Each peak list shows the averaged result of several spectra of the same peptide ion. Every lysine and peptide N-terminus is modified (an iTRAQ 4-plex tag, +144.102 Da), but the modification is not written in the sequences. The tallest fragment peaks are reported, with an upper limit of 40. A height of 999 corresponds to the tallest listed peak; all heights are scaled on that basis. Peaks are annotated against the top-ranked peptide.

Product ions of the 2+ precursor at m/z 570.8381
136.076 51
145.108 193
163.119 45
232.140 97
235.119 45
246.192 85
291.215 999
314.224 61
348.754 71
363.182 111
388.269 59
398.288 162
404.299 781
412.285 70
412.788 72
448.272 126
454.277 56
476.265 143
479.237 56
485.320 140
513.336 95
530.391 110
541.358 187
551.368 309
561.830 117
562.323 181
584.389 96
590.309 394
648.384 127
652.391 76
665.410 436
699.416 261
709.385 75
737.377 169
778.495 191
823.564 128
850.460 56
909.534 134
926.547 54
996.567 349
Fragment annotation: {"y1 +K": 291.215, "y2 +L": 404.299, "y3 +F": 551.368, "y4 +N": 665.410, "y5 +L": 778.495, "y6 +M": 909.534, "b1 +S": 232.140, "b2 +M": 363.182, "b3 +L": 476.265, "b4 +N": 590.309, "b5 +F": 737.377, "b6 +L": 850.460, "y4-NH3": 648.384, "a3": 448.272, "a5": 709.385, "precursor-H2O(2+)": 561.830, "precursor-NH3(2+)": 562.323, "tag ion": 145.108}
Peptide matches:
1. SMLNFLK - high
Formula: C47[13C]6H89N11[15N]2O12S
Calculated mass: 1139.6616 Da
Matched intensity: 67%
Cleavages seen: 6 of 6
Residues whose order the peaks leave open: none

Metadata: This one is from Plasmodium falciparum. Peptides were fragmented with HCD.